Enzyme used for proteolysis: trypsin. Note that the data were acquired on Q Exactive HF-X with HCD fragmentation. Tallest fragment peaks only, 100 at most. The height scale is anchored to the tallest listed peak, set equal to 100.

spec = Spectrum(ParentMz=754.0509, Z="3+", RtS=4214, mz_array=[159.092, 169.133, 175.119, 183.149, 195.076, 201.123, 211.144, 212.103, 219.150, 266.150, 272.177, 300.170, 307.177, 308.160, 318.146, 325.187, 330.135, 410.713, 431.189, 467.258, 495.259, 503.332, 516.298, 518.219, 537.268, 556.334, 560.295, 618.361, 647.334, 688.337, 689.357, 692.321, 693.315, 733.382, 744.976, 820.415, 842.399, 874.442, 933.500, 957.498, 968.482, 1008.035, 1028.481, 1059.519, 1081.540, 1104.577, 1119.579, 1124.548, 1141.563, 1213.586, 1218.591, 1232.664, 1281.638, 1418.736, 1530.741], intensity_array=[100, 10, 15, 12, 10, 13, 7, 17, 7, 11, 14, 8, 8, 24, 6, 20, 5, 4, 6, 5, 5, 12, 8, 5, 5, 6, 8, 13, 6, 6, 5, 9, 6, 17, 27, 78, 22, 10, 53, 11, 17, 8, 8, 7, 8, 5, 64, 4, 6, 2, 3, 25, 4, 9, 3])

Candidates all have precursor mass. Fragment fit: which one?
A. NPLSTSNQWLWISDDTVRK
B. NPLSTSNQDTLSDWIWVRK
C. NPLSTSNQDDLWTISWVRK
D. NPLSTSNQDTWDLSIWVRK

Selected: A, NPLSTSNQWLWISDDTVRK. Matches (b and y ions) = 18 for A, 6 for B, 6 for C and 6 for D.

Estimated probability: 0.99
Ions assigned:
* 159.092 = imm. W
* 183.149 = int PL-CO
* 195.076 = b2-NH3
* 201.123 = int LS
* 211.144 = int PL
* 212.103 = b2
* 272.177 = int WL-CO
* 300.170 = int WL
* 307.177 = b3-H2O
* 308.160 = b3-NH3
* 325.187 = b3
* 410.713 = y7²⁺
* 431.189 = int TSNQ
* 467.258 = y8²⁺
* 495.259 = b5-H2O
* 503.332 = y4
* 560.295 = y9²⁺
* 618.361 = y5
* 733.382 = y6
* 820.415 = y7
* 842.399 = b8
* 874.442 = y14²⁺
* 933.500 = y8
* 968.482 = y16²⁺
* 1028.481 = b9
* 1119.579 = y9
* 1141.563 = b10
* 1232.664 = y10
* 1418.736 = y11